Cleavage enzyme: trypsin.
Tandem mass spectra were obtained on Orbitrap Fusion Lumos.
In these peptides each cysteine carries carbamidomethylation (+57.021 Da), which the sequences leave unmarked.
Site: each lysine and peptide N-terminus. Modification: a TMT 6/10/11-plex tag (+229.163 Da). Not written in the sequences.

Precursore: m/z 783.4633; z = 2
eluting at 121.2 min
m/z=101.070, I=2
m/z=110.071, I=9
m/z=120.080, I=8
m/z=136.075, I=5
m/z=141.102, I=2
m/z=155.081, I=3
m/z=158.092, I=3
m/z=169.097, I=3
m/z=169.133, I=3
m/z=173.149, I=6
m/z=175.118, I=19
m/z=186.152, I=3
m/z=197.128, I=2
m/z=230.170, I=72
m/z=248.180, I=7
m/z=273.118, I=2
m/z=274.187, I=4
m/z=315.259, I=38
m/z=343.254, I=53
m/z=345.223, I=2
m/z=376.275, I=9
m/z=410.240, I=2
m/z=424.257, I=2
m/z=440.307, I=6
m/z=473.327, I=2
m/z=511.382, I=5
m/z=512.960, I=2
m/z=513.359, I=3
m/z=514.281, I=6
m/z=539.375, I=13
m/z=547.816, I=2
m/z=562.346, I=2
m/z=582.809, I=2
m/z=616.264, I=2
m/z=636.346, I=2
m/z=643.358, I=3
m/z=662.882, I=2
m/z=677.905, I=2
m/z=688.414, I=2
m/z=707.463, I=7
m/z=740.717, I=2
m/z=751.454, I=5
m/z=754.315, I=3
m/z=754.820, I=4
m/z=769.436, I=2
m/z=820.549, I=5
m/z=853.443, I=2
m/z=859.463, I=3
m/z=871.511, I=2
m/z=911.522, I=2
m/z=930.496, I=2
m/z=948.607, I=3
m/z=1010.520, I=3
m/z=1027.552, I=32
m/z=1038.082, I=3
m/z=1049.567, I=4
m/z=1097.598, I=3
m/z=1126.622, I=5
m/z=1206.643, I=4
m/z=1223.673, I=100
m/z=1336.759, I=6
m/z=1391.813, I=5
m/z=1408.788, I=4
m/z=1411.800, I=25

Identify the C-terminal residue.
R (arginine).

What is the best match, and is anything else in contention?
{"LPVPALQQSLDR": "firm, 99%"}

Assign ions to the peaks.
y1 at 175.12; y7 at 859.46; y8 at 930.50; y9 at 1027.55; y9++ at 514.28; y10 at 1126.62; y11 at 1223.67; b1 at 343.25; b2 at 440.31; b3 at 539.38; b5 at 707.46; b6 at 820.55; b7 at 948.61; b11 at 1391.81; y1-NH3 at 158.09; y2-NH3 at 273.12; y9-NH3 at 1010.52; y11-NH3 at 1206.64; a1 at 315.26; a3 at 511.38; int(PA-CO) at 141.10; int(PA) at 169.10; int(PV-CO) at 169.13; int(PV) at 197.13; int(PALQ) at 410.24; Imm-Q at 101.07; intact tag at 230.17